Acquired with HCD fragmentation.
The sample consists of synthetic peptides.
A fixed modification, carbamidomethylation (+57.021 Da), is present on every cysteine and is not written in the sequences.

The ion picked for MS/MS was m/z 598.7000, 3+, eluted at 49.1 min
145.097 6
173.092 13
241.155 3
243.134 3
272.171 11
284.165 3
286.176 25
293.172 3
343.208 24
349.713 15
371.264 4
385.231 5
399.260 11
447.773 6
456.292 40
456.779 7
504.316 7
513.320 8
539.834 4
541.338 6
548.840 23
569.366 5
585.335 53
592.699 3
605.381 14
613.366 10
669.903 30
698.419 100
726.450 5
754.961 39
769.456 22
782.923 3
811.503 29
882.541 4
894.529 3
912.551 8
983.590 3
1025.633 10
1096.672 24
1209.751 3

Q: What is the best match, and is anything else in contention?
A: TALLGLNKTLAIELAPR (confident, 99%)

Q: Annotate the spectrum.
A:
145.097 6 a2
173.092 13 b2
241.155 3 unassigned
243.134 3 internal-IE
272.171 11 y2
284.165 3 y5-H2O++
286.176 25 b3
293.172 3 y5++
343.208 24 y3
349.713 15 y6++
371.264 4 a4
385.231 5 y7++
399.260 11 b4
447.773 6 b9-H2O++
456.292 40 y4
456.779 7 b9++
504.316 7 b10-H2O++
513.320 8 b10++
539.834 4 b11-H2O++
541.338 6 y15+++
548.840 23 b11++
569.366 5 b6
585.335 53 y5
592.699 3 precursor-H2O+++
605.381 14 b12++
613.366 10 y11++
669.903 30 b13++
698.419 100 y6
726.450 5 b14++
754.961 39 y14++
769.456 22 y7
782.923 3 unassigned
811.503 29 b8
882.541 4 y8
894.529 3 unassigned
912.551 8 b9
983.590 3 y9
1025.633 10 b10
1096.672 24 b11
1209.751 3 b12